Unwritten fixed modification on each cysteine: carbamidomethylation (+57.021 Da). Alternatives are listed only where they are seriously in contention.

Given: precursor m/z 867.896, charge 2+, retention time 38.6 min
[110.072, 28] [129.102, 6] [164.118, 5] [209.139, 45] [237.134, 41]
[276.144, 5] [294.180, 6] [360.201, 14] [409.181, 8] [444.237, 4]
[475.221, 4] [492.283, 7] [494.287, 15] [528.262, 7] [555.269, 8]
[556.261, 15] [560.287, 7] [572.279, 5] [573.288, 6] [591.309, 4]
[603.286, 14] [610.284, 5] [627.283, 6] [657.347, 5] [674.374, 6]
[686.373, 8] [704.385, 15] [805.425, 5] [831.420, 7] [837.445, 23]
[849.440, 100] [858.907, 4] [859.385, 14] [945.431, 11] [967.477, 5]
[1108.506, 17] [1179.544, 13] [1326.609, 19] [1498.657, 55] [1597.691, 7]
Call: HVGDFAYNLDQDNAR (secure, 99%)
Modified residues: none | Bonds covered: 8 of 14 | Protein: Acid phosphatase type 7 (ACP7, Q6ZNF0)
Marked peaks:
H immonium	110.072
a2	209.139
b2	237.134
b3-H2O	276.144
y3	360.201
b4	409.181
y4	475.221
b5	556.261
y5	603.286
b6	627.283
p-H2O(2+)	858.907
p-NH3(2+)	859.385
y8	945.431
y9	1108.506
y10	1179.544
y11	1326.609
y13	1498.657

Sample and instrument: The sample under study is from Homo sapiens. Ions fragmented via HCD.